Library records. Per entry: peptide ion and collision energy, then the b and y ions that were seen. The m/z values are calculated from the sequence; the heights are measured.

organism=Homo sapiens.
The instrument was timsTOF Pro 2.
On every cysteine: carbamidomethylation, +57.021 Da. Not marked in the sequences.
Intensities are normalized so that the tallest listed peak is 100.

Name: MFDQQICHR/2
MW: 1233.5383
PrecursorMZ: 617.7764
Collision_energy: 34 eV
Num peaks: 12
279.116 31 b2
312.178 67 y2
394.143 21 b3
472.209 100 y3
522.202 80 b4
585.293 100 y4
650.260 42 b5
713.351 69 y5
763.344 34 b6
841.410 32 y6
956.437 55 y7
1103.505 26 y8

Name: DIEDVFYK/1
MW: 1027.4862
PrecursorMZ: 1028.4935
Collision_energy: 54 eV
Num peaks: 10
310.176 43 y2
358.161 35 b3
457.245 41 y3
473.188 100 b4
556.313 56 y4
572.256 38 b5
671.340 35 y5
719.325 19 b6
800.383 17 y6
882.388 38 b7

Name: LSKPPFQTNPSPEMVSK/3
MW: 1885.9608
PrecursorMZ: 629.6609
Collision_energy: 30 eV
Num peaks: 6
437.721 68 y8²⁺
690.349 100 y6
779.882 27 y14²⁺
874.434 71 y8
988.477 32 y9
1013.541 36 b9

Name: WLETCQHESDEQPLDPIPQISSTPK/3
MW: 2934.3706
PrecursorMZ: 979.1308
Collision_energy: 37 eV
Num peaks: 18
429.240 90 y8²⁺
591.822 100 y11²⁺
690.292 38 b5
696.890 62 y13²⁺
708.280 69 b11²⁺
760.920 75 y14²⁺
857.473 48 y8
877.378 56 b14²⁺
882.954 39 y16²⁺
934.891 100 b15²⁺
955.409 62 b7
970.557 54 y9
1039.960 29 b17²⁺
1067.609 26 y10
1171.484 13 b9
1182.636 31 y11
1286.511 38 b10
1543.612 22 b12